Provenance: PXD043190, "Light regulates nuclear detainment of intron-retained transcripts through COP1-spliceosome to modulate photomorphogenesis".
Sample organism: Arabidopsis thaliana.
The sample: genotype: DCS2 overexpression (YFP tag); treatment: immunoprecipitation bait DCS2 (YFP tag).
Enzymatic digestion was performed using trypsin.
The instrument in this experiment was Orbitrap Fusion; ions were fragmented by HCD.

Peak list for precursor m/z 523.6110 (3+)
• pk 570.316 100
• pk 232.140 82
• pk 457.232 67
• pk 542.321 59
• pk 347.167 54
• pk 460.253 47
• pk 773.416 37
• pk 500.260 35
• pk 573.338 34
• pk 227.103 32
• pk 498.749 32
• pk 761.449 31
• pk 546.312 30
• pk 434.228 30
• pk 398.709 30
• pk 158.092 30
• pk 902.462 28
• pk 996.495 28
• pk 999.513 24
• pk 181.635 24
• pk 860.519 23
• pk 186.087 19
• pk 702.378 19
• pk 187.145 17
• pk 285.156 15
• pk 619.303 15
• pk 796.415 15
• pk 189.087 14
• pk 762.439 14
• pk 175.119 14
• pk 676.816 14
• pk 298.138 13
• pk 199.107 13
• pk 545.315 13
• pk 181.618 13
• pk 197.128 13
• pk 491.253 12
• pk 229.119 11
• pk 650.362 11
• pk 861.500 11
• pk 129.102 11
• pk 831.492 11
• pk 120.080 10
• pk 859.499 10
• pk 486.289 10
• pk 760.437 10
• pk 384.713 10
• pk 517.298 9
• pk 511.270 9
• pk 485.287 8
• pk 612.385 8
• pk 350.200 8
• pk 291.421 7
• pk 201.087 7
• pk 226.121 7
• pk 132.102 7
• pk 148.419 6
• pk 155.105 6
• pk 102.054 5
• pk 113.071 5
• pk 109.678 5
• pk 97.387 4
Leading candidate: RYHLPEAELLN(+0.98)GR 99%
Chemical formula: C69H109N21O21
Theoretical neutral mass: 1567.8107 Da
Explained intensity: 67%
Cleavages seen: 10 of 12
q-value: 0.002
Neutral mass: 1567.811 Da
Order not shown by the fragments: R1-H3
Fragment assignments: 102.054 -> immonium E; 158.092 -> y(1)-NH3; 175.119 -> y(1); 199.107 -> internal PE-CO; 201.087 -> internal EA; 227.103 -> internal PE; 229.119 -> b(3) 2+; 232.140 -> y(2); 298.138 -> internal PEA; 347.167 -> y(3); 398.709 -> b(6) 2+; 434.228 -> b(7) 2+; 457.232 -> b(3); 460.253 -> y(4); 491.253 -> y(9)-H2O 2+; 498.749 -> b(8) 2+; 500.260 -> y(9) 2+; 511.270 -> internal YHLP; 542.321 -> a(4); 570.316 -> b(4); 573.338 -> y(5); 702.378 -> y(6); 773.416 -> y(7); 796.415 -> b(6); 902.462 -> y(8); 996.495 -> b(8); 999.513 -> y(9)